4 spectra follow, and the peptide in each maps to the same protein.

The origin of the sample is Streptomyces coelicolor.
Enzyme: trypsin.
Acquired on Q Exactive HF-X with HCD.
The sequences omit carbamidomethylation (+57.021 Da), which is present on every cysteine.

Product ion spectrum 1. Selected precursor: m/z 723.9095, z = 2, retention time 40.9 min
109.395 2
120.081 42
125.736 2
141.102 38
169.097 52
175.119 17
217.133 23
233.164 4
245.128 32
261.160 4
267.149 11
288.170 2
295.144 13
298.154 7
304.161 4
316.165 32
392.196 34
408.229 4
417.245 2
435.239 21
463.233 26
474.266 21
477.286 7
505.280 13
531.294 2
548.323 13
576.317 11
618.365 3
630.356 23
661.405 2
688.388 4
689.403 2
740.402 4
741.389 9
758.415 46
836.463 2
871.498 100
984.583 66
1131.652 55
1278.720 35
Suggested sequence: APFFIIQK(+27.99)GLER (prob. 90%)
Fragment assignments:
y1	175.119
y2	304.161
y3	417.245
y4	474.266
y5	630.356
y6	758.415
y7	871.498
y8	984.583
y9	1131.652
y10	1278.720
y11 2+	688.388
b2	169.097
b3	316.165
b4	463.233
b5	576.317
b6	689.403
y6-H2O	740.402
y6-NH3	741.389
b3-H2O	298.154
a2	141.102
a3	288.170
a4	435.239
a5	548.323
a6	661.405
internal PF-CO	217.133
internal FI-CO	233.164
internal PF	245.128
internal FI	261.160
internal FF-CO	267.149
internal FF	295.144
internal PFF	392.196
internal FFI	408.229
internal PFFI	505.280
internal PFFII	618.365
F immonium	120.081

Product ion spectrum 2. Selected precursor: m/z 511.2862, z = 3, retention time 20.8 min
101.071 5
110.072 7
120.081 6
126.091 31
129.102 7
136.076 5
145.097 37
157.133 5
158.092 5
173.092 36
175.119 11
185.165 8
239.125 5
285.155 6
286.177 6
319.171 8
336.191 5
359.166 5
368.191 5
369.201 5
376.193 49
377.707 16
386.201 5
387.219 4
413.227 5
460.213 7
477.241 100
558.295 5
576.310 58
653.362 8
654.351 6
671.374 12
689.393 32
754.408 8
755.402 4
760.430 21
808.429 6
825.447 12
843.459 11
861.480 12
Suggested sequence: TALTNK(+42.01)TALVTGGSR (prob. 99%)
Fragment assignments:
y1	175.119
y3	319.171
y4	376.193
y5	477.241
y5 2+	239.125
y6	576.310
y7	689.393
y8	760.430
y9	861.480
b2	173.092
b3	286.177
b4	387.219
b6	671.374
b6 2+	336.191
b8	843.459
y1-NH3	158.092
y4-NH3	359.166
y5-NH3	460.213
y6-H2O	558.295
b6-H2O	653.362
b6-NH3	654.351
b7-H2O	754.408
b7-NH3	755.402
b7-H2O 2+	377.707
b8-H2O	825.447
b8-H2O 2+	413.227
a2	145.097
internal NK(+42.01)	285.155
internal TNK(+42.01)-H2O	368.191
internal TNK(+42.01)	386.201
K(ac)-NH3 immonium	126.091

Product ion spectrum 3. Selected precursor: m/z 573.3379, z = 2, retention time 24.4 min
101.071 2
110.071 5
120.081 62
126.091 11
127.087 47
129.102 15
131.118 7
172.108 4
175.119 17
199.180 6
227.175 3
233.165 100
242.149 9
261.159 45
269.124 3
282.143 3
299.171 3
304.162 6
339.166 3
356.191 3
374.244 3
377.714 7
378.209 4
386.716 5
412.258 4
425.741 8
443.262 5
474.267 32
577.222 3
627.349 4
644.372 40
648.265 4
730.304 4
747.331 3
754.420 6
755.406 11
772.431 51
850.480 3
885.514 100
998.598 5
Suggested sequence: FIIQK(+42.01)GLER (prob. 99%)
Fragment assignments:
y1	175.119
y2	304.162
y4	474.267
y5	644.372
y6	772.431
y6 2+	386.716
y7	885.514
y7 2+	443.262
y8	998.598
b2	261.159
b3	374.244
y5-NH3	627.349
y6-H2O	754.420
y6-NH3	755.406
y6-H2O 2+	377.714
y6-NH3 2+	378.209
a2	233.165
internal II-CO	199.180
internal II	227.175
internal IQ	242.149
internal QK(+42.01)	299.171
internal QK(+42.01)G	356.191
internal IQK(+42.01)	412.258
Q immonium	101.071
F immonium	120.081
K(ac)-NH3 immonium	126.091

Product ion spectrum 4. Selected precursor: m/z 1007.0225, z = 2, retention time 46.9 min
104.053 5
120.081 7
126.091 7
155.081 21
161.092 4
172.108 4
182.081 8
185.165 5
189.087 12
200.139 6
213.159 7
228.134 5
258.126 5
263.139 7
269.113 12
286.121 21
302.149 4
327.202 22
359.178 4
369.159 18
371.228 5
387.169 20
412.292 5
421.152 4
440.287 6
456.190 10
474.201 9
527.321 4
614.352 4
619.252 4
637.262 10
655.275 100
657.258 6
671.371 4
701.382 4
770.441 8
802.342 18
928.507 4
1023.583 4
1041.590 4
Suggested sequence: IVNISSGVTK(+42.01)VAFPGMTSY (prob. 99%)
Fragment assignments:
y1	182.081
y2	269.113
y6	655.275
y7	802.342
b2	213.159
b3	327.202
b4	440.287
b5	527.321
b6	614.352
b7	671.371
b8	770.441
b10	1041.590
y6-H2O	637.262
b10-H2O	1023.583
a2	185.165
a4	412.292
internal PG	155.081
internal TS-CO	161.092
internal TS	189.087
internal NI-CO	200.139
internal NI	228.134
internal PGM	286.121
internal FPG	302.149
internal VTK(+42.01)	371.228
internal PGMT	387.169
internal PGMTS	474.201
M immonium	104.053
F immonium	120.081
K(ac)-NH3 immonium	126.091

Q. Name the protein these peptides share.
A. 3-oxoacyl-[acyl-carrier protein] reductase (SCO6282, Q93S07).

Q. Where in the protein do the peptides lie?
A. TALTNKTALVTGGSR (11-25), APFFIIQKGLER (134-145), FIIQKGLER (137-145), IVNISSGVTKVAFPGMTSY (152-170).

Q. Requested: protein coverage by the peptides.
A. The peptides include 46 of the 265 residues of the protein (17%).